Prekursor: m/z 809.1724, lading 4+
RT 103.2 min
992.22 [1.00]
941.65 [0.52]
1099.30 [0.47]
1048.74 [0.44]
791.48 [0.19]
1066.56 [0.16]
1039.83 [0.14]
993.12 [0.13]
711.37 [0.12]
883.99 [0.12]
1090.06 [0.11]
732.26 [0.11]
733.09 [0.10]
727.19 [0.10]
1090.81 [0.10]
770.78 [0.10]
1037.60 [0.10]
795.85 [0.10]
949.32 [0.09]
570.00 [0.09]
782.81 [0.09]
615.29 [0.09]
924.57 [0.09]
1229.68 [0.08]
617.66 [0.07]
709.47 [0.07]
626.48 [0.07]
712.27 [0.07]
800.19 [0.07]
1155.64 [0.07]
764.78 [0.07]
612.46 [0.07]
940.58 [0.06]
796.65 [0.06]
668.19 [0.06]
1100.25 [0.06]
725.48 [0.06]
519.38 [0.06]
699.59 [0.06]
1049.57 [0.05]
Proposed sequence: MK(+8.01)DTQLAQITLTDDSTGAIANPIHLSTAYK(+8.01)
Confidence in the match: confident
Alternative assignments: none
Mass error: -0.5 ppm
Bond coverage: 9 of 29
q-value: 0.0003
Protein: homocysteine desulfhydrase (NWMN_0351, A0A0H3KEB2)
Organism: Staphylococcus aureus
Precursor neutral mass: 3232.660 Da
Matched peaks: 940.58 = y(8); 883.99 = y(17)++; 941.65 = y(18)++; 992.22 = y(19)++; 1048.74 = y(20)++; 699.59 = y(20)+++; 1155.64 = y(22)++; 770.78 = y(22)+++; 612.46 = b(5); 725.48 = b(6); 924.57 = b(8); 570.00 = b(10)++; 626.48 = b(11)++; 949.32 = b(27)+++; 1037.60 = y(9) or b(9); 1090.06 = b(21)-H2O++ or y(21)-H2O++; 1099.30 = y(21)++ or b(21)++

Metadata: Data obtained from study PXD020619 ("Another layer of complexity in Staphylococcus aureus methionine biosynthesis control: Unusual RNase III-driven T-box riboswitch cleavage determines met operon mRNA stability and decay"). Biological source: Staphylococcus aureus subsp. aureus str. Newman. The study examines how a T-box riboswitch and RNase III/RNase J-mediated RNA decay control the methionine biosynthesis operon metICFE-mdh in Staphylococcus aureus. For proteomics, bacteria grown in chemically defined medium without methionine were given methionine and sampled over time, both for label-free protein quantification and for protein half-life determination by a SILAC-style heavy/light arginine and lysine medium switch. The proteins underwent trypsin digestion. Tandem mass spectra were obtained by CID. Fragments were measured at unit resolution, so match them within 0.5 m/z.